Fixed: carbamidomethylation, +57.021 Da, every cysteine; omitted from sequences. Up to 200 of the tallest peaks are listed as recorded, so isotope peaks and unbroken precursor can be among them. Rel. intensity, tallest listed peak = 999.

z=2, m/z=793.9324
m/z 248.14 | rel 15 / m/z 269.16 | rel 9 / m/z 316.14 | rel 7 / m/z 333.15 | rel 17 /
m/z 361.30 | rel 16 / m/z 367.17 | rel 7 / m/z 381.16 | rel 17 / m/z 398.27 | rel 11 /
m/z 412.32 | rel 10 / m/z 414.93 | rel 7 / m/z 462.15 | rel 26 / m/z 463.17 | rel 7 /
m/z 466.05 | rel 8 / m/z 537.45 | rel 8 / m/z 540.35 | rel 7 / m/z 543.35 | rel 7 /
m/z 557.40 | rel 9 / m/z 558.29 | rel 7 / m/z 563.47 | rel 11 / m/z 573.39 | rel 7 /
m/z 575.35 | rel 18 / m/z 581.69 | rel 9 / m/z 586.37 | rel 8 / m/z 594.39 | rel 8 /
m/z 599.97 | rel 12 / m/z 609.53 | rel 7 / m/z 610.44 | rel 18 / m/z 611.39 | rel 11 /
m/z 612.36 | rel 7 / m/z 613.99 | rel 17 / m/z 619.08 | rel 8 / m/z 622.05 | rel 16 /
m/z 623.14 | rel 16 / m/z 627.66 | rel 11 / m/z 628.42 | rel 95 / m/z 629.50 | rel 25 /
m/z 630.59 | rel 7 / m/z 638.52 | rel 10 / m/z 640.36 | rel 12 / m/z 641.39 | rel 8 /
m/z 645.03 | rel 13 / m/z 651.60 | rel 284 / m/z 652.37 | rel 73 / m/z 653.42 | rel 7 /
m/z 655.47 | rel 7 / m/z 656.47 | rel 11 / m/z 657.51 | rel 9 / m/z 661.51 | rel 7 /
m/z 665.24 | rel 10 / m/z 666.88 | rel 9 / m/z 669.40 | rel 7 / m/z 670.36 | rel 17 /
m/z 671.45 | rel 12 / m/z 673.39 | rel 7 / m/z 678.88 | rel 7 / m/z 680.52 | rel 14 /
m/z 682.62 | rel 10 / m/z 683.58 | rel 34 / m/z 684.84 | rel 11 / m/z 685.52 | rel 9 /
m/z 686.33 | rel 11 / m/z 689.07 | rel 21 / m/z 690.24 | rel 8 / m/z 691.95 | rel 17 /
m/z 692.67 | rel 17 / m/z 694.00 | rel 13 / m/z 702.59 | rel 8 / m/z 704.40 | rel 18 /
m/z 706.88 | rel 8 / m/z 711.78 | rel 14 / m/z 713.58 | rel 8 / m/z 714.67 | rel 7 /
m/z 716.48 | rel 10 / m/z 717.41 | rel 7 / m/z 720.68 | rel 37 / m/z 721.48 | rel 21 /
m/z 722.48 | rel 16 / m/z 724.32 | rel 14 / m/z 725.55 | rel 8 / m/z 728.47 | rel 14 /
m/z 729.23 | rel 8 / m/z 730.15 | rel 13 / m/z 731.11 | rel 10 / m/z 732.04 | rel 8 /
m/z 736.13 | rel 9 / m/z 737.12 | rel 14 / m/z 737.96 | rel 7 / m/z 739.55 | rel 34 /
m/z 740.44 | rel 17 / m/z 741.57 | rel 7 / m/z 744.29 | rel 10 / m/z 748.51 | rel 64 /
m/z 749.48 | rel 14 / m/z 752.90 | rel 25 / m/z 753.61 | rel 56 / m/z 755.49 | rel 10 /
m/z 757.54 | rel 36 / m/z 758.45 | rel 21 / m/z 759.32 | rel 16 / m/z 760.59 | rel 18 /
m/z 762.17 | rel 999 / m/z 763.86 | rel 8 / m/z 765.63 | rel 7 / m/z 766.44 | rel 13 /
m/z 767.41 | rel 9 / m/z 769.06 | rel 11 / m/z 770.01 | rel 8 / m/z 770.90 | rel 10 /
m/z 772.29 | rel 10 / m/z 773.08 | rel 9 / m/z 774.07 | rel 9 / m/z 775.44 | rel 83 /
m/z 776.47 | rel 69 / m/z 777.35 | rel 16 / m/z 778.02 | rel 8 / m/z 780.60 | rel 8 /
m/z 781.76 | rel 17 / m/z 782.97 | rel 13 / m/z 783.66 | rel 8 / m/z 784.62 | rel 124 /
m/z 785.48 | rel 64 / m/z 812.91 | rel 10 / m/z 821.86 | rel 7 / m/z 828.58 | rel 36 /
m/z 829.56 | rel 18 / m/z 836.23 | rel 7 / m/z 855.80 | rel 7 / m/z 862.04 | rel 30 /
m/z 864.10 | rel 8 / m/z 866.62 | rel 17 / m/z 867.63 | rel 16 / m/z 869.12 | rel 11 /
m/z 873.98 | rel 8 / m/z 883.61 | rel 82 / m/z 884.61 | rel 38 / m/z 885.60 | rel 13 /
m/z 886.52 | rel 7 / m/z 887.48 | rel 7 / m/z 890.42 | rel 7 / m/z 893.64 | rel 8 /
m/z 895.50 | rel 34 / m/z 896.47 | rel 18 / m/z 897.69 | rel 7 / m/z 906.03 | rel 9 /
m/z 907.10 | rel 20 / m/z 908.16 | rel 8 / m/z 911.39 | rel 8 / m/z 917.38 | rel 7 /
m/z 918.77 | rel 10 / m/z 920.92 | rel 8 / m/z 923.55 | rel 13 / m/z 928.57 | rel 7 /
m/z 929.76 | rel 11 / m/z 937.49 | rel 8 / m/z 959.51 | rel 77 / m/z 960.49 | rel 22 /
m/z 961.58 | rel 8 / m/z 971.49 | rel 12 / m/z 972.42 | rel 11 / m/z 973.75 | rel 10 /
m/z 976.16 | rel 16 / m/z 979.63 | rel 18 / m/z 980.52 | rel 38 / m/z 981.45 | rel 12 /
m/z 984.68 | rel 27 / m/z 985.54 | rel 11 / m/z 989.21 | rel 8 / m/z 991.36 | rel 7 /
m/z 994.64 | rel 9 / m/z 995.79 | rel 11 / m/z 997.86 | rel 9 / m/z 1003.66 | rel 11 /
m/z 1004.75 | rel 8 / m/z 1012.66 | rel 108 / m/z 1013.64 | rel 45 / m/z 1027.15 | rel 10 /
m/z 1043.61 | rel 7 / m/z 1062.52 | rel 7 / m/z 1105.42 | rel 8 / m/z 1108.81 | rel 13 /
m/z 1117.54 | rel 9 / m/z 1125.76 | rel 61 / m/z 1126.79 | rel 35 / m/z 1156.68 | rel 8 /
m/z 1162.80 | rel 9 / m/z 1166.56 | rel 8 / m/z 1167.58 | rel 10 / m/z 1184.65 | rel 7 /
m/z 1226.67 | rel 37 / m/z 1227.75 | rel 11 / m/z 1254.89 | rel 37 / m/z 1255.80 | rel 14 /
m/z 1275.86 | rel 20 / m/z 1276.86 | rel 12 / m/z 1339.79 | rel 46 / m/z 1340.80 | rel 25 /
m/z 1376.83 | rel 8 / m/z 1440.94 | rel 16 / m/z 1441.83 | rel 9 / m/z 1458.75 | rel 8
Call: M(ox)GQEIEVRPGIITK (confidence 0.99)
Mods: oxidation on M1
Monoisotopic mass: 1585.8498 Da
Bonds covered: 8 of 13
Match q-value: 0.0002
Source protein: Elongation factor Tu, chloroplastic (CHLRE_02g098450v5, A8I232)
Stretches of unproven order: M1-Q3, P9-I11, T13-K14
Ions assigned: b4 at 462.15; b4 isotope at 463.17; y6 at 628.42; y6 isotope at 629.50; a7 at 775.44; y7 at 784.62; y8 at 883.61; y8 isotope at 884.61; b8 at 959.51; b8 isotope at 960.49; y9 at 1012.66; y9 isotope at 1013.64; y10 at 1125.76; y10 isotope at 1126.79; b11 at 1226.67; b11 isotope at 1227.75; y11 at 1254.89; y11 isotope at 1255.80; b12 at 1339.79; b12 isotope at 1340.80

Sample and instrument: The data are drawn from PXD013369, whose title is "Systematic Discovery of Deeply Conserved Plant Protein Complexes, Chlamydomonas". Sampled organism(s): Chlamydomonas reinhardtii. Conditions of this sample: run type: fraction series; strain: UTEX 2337 (cell wall-less); material: whole cells; extract: nuclear extract (CelLytic PN kit); method: size exclusion fractionation (BioSep-SEC-s4000), Orbitrap Fusion; fraction: 27. Cleavage enzyme: trypsin. Expect fragment mass errors of up to 0.5 m/z.